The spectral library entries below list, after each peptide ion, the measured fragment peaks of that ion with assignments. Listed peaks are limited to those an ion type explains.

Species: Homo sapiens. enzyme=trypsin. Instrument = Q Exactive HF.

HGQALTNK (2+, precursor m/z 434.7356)
110.072	100 <imm H>
129.102	65 <y(1)-H2O>
195.088	35 <b(2)>
394.184	29 <b(4)>
507.268	25 <b(5)>
305.136	23 <b(3)-H2O>
731.402	13 <y(7)>
257.125	12 <GQA internal>
130.086	10 <y(1)-NH3>
590.305	10 <b(6)-H2O>
323.147	9 <b(3)>
261.155	9 <y(2)>
608.313	9 <b(6)>
479.272	8 <a(5)>
147.113	8 <y(1)>
362.204	7 <y(3)>
Confidence in the match: very strong

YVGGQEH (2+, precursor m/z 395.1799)
136.076	100 <imm Y>
235.144	58 <a(2)>
156.077	41 <y(1)>
527.221	37 <y(5)>
110.072	14 <imm H>
267.109	12 <y(2)-H2O>
285.119	9 <y(2)>
626.289	7 <y(6)>
243.109	6 <GGQ internal>
101.071	5 <imm Q>
509.211	4 <y(5)-H2O>
263.139	4 <b(2)>
372.151	3 <GGQE internal>
258.109	3 <QE internal>
510.198	2 <y(5)-NH3>
470.199	2 <y(4)>
115.051	2 <GG internal>
Confidence in the match: very strong

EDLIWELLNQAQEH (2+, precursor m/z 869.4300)
358.161	100 <b(3)>
245.077	84 <b(2)>
110.072	57 <imm H>
1267.603	47 <y(10)>
102.055	41 <a(1)>
726.314	38 <y(6)>
952.480	38 <y(8)>
159.092	32 <imm W>
484.214	31 <y(4)>
156.077	30 <y(1)>
839.398	29 <y(7)>
340.150	25 <b(3)-H2O>
1081.529	22 <y(9)>
429.213	14 <IWE internal>
227.066	14 <b(2)-H2O>
101.071	12 <imm Q>
639.315	11 <b(5)-H2O>
413.179	10 <y(3)>
267.109	9 <y(2)-H2O>
595.246	9 <y(5)-NH3>
396.150	9 <y(3)-NH3>
471.241	7 <b(4)>
612.267	7 <y(5)>
Confidence in the match: very strong

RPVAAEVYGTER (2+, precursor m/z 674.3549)
665.844	100 <precursor-NH3^2>
175.119	47 <y(1)>
136.076	35 <imm Y>
665.347	30 <precursor-H2O^2>
157.108	27 <y(1)-H2O>
1191.604	23 <y(11)>
995.479	15 <y(9)>
624.345	13 <b(6)>
112.087	8 <imm R-NH3>
1173.592	8 <b(11)>
102.055	8 <imm E>
1094.542	7 <y(10)>
723.416	6 <b(7)>
924.447	6 <y(8)>
1044.549	5 <b(10)>
158.092	4 <y(1)-NH3>
Confidence in the match: very strong